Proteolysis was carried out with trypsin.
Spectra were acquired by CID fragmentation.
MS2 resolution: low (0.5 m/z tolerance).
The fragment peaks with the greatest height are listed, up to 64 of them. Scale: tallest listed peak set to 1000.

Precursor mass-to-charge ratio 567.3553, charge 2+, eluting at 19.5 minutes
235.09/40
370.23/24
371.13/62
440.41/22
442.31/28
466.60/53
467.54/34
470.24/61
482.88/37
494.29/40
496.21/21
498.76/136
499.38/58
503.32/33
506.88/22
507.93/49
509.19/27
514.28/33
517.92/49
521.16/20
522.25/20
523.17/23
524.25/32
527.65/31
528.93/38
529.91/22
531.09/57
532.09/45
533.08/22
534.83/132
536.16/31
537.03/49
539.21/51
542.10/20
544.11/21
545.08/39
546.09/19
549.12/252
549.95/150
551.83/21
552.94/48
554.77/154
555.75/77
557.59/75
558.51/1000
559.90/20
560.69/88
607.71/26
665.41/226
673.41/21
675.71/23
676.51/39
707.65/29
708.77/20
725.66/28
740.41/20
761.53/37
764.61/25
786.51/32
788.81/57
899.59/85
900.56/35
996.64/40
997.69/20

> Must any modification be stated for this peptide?
No modification to report.

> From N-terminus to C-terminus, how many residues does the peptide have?
It has 10 residues.

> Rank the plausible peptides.
1. HPLIVALKDK [0.99]

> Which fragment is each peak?
precursor-H2O(2+) 558.51
y9(2+) 498.76
y8 899.59
y9 996.64
b2 235.09
y8 M+1 900.56
y4 503.32
y7 786.51
y6 673.41
y9 M+1 997.69

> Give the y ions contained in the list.
y4, y6, y7, y8 and y9.

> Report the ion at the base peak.
m/z: 558.51 | Ion: precursor-H2O(2+) | Description: the whole peptide after loss of water

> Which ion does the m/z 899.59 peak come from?
Identity of m/z 899.59: y8 - the last 8 residues (LIVALKDK), charge 1+.

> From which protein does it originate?
Heat shock protein 90B (HSP90B, A0A220IUF1), residues 713 to 722.